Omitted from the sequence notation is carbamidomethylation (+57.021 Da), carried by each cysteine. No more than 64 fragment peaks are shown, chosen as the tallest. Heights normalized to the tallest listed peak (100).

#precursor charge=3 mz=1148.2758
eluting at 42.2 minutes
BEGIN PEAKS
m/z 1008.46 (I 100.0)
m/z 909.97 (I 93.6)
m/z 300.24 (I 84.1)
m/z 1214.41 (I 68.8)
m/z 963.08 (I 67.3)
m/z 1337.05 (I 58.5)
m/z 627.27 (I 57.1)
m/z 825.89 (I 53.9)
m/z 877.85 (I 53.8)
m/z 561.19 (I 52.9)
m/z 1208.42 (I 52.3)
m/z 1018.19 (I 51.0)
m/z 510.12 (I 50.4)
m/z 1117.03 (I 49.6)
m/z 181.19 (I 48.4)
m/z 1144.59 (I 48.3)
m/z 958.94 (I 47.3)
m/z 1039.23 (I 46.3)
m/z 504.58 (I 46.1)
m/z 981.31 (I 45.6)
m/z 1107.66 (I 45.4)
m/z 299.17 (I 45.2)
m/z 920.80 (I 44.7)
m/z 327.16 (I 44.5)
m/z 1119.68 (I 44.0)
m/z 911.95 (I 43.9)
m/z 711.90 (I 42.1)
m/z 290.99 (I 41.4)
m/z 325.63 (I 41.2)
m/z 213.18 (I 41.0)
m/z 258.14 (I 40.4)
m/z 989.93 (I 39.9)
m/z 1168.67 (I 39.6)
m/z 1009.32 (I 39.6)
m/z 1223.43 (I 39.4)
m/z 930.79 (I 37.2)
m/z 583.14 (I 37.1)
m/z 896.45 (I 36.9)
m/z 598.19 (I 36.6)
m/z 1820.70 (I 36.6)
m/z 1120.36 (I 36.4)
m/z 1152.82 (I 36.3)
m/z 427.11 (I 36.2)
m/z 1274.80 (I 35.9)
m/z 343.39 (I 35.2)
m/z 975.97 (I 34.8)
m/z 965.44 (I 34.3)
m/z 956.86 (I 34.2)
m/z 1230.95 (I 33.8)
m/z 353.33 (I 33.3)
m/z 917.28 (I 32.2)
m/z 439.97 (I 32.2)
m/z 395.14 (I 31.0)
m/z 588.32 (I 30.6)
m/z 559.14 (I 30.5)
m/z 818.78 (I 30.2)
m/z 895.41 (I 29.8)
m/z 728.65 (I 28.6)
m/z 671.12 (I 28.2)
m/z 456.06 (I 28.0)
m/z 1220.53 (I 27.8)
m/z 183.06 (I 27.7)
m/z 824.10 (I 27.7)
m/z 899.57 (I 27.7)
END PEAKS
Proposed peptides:
* LVAGVQEWDPLTDTVPIDSWVLPWHAILGSK	90%
Mods: none
Monoisotopic mass: 3441.7973 Da
Mass error: +2.4 ppm
Backbone bonds with an ion: 9 of 30
Protein match: Septin-interacting protein 1 (sip1, Q9Y103)
Protein's organism: Drosophila melanogaster
Neutral mass: 3441.806 Da
Residues whose order the peaks leave open: L1-V2, A3-D9, P10-V15, P16-D18, S19-W20, V21-L22, W24-H25, A26-L28, G29-K31
Annotated peaks:
BEGIN PEAKS
m/z 1008.46 (I 100.0) y9
m/z 909.97 (I 93.6) y16++
m/z 300.24 (I 84.1) unassigned
m/z 1214.41 (I 68.8) unassigned
m/z 963.08 (I 67.3) unassigned
m/z 1337.05 (I 58.5) unassigned
m/z 627.27 (I 57.1) unassigned
m/z 825.89 (I 53.9) unassigned
m/z 877.85 (I 53.8) unassigned
m/z 561.19 (I 52.9) unassigned
m/z 1208.42 (I 52.3) unassigned
m/z 1018.19 (I 51.0) unassigned
m/z 510.12 (I 50.4) unassigned
m/z 1117.03 (I 49.6) unassigned
m/z 181.19 (I 48.4) unassigned
m/z 1144.59 (I 48.3) unassigned
m/z 958.94 (I 47.3) unassigned
m/z 1039.23 (I 46.3) unassigned
m/z 504.58 (I 46.1) unassigned
m/z 981.31 (I 45.6) unassigned
m/z 1107.66 (I 45.4) unassigned
m/z 299.17 (I 45.2) unassigned
m/z 920.80 (I 44.7) unassigned
m/z 327.16 (I 44.5) unassigned
m/z 1119.68 (I 44.0) unassigned
m/z 911.95 (I 43.9) unassigned
m/z 711.90 (I 42.1) unassigned
m/z 290.99 (I 41.4) y3
m/z 325.63 (I 41.2) unassigned
m/z 213.18 (I 41.0) b2
m/z 258.14 (I 40.4) unassigned
m/z 989.93 (I 39.9) unassigned
m/z 1168.67 (I 39.6) unassigned
m/z 1009.32 (I 39.6) y9 isotope
m/z 1223.43 (I 39.4) y22++
m/z 930.79 (I 37.2) unassigned
m/z 583.14 (I 37.1) unassigned
m/z 896.45 (I 36.9) unassigned
m/z 598.19 (I 36.6) unassigned
m/z 1820.70 (I 36.6) unassigned
m/z 1120.36 (I 36.4) unassigned
m/z 1152.82 (I 36.3) b21-H2O++
m/z 427.11 (I 36.2) unassigned
m/z 1274.80 (I 35.9) unassigned
m/z 343.39 (I 35.2) unassigned
m/z 975.97 (I 34.8) b18++
m/z 965.44 (I 34.3) unassigned
m/z 956.86 (I 34.2) unassigned
m/z 1230.95 (I 33.8) unassigned
m/z 353.33 (I 33.3) unassigned
m/z 917.28 (I 32.2) unassigned
m/z 439.97 (I 32.2) unassigned
m/z 395.14 (I 31.0) unassigned
m/z 588.32 (I 30.6) y6
m/z 559.14 (I 30.5) unassigned
m/z 818.78 (I 30.2) unassigned
m/z 895.41 (I 29.8) unassigned
m/z 728.65 (I 28.6) unassigned
m/z 671.12 (I 28.2) unassigned
m/z 456.06 (I 28.0) y8++
m/z 1220.53 (I 27.8) y11
m/z 183.06 (I 27.7) unassigned
m/z 824.10 (I 27.7) unassigned
m/z 899.57 (I 27.7) unassigned
END PEAKS

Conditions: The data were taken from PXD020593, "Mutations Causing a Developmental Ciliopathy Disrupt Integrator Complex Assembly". The study's record names Drosophila melanogaster and Homo sapiens. Recorded for this sample: strain: S2. The digestion used trypsin. Note that the instrument was Orbitrap Fusion. Fragments were measured at unit resolution, so match them within 0.5 m/z.